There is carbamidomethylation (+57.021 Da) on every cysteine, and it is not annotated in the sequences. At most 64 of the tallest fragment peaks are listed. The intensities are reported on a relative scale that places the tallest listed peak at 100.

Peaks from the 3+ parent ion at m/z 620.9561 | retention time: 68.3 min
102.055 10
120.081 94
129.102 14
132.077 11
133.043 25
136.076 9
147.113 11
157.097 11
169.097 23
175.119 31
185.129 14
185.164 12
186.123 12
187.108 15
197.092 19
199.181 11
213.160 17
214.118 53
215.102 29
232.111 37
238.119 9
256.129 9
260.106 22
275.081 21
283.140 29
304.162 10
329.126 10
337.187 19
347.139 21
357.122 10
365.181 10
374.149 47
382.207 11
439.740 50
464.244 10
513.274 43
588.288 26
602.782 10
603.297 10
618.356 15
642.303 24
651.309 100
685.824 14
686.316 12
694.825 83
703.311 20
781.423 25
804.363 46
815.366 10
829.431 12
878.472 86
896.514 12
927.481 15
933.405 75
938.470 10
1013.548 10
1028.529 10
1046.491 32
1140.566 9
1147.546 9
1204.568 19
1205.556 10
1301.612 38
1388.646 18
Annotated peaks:
mz,ion
175.119,y(1) +R
304.162,y(2) +E
588.288,y(4) +FH
703.311,y(5) +D
804.363,y(6) +T
933.405,y(7) +E
1046.491,y(8) +I
1147.546,y(9) +T
1204.568,y(10) +G
602.782,y(10)^2
1301.612,y(11) +P
651.309,y(11)^2
1388.646,y(12) +S
694.825,y(12)^2
214.118,b(2) +VN
374.149,b(3) +C
815.366,b(8)
642.303,y(11)-H2O^2
685.824,y(12)-H2O^2
686.316,y(12)-NH3^2
197.092,b(2)-NH3
357.122,b(3)-NH3
186.123,a(2)
169.097,int VS-H2O
187.108,int VS
232.111,int CV-CO
238.119,int PGT-H2O
256.129,int PGT
260.106,int CV
275.081,int NC
329.126,int CVS-H2O
347.139,int CVS
102.055,imm. E
120.081,imm. F
133.043,imm. C(cam)
Peptide: VNCVSPGTIETDFHER
ID confidence: 0.99
Mods: only the fixed ones
Chemical formula: C78H121N23O28S
Precursor error: -0.4 ppm
Matched intensity: 65%
Residues whose order the peaks leave open: V1-N2, F13-H14

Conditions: Proteins were proteolysed with trypsin. The instrument was Orbitrap Exploris 480, and the fragmentation method was HCD.